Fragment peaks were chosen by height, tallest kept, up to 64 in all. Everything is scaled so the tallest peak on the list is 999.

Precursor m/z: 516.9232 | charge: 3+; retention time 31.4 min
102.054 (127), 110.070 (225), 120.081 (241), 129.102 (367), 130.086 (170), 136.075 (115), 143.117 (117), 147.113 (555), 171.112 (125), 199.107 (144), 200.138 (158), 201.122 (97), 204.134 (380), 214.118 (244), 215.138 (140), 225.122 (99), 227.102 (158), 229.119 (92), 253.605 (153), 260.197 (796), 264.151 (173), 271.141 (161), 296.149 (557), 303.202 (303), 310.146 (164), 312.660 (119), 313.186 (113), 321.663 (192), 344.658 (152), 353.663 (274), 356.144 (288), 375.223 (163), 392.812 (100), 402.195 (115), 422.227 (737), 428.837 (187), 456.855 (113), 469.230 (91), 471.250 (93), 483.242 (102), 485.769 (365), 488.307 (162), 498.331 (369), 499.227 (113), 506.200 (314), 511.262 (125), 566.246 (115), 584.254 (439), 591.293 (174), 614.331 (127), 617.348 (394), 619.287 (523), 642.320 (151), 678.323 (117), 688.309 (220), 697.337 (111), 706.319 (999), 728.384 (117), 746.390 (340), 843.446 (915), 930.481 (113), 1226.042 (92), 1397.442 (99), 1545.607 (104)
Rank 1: M[+15.9949]SRDISPEEIDLK
Reliability: 99%
Chemical formula: C64H109N17O25S; Calculated mass: 1547.7501 Da; From protein: Sorbin and SH3 domain-containing protein 1 (SORBS1, Q9BX66); Taxon: Homo sapiens; Precursor neutral mass: 1547.748 Da
Peak assignments: Imm-E = 102.054 | y1-H2O = 129.102 | y1-NH3 = 130.086 | y1 = 147.113 | internal PE-CO = 199.107 | internal IS = 201.122 | internal PE = 227.102 | internal DI = 229.119 | b4++ = 253.605 | y2 = 260.197 | b5++ = 310.146 | b6-H2O++ = 344.658 | b6++ = 353.663 | internal PEE = 356.144 | y3 = 375.223 | y7++ = 422.227 | internal PEEI = 469.230 | y4 = 488.307 | b4 = 506.200 | internal PEEID = 584.254 | a5 = 591.293 | y5 = 617.348 | b5 = 619.287 | b6-CH4SO = 642.320 | a6 = 678.323 | b6-H2O = 688.309 | internal PEEIDL = 697.337 | b6 = 706.319 | y6-H2O = 728.384 | y6 = 746.390 | y7 = 843.446 | y8 = 930.481

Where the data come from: Organism(s): Homo sapiens. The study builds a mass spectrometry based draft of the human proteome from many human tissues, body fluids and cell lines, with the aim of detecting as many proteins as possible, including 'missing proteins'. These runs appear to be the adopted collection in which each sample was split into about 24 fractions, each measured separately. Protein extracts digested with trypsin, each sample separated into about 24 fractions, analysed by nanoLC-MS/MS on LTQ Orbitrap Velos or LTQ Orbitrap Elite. The digesting enzyme was trypsin. Fragmentation | HCD.